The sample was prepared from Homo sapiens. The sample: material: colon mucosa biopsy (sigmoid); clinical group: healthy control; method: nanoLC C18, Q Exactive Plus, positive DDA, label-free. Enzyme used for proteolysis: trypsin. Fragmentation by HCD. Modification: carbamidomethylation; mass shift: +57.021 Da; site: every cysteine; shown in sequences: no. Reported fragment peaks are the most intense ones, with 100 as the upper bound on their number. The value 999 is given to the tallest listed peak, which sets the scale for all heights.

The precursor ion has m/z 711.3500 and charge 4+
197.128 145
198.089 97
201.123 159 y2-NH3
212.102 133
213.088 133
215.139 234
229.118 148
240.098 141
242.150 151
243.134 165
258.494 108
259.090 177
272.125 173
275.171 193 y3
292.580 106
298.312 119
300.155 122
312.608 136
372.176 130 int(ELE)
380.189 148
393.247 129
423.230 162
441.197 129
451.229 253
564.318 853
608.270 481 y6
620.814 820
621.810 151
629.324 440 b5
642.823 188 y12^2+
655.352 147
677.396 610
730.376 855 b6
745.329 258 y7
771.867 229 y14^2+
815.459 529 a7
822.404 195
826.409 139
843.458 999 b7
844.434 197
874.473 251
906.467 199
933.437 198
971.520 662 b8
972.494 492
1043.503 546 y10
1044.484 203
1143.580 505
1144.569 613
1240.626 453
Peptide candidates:
1) TRELETLQQ[+0.9840]TVEELQAQVHSMDGAK (confidence 40%)
2) TRELETLQQTVEELQAQVHSMDGAK picked at isotope +1 (confidence 25%)
3) TRELETLQ[+0.9840]QTVEELQAQVHSMDGAK (confidence 20%)
Protein match: GRIP1-associated protein 1 (GRIPAP1, Q4V328)
Location: 498-522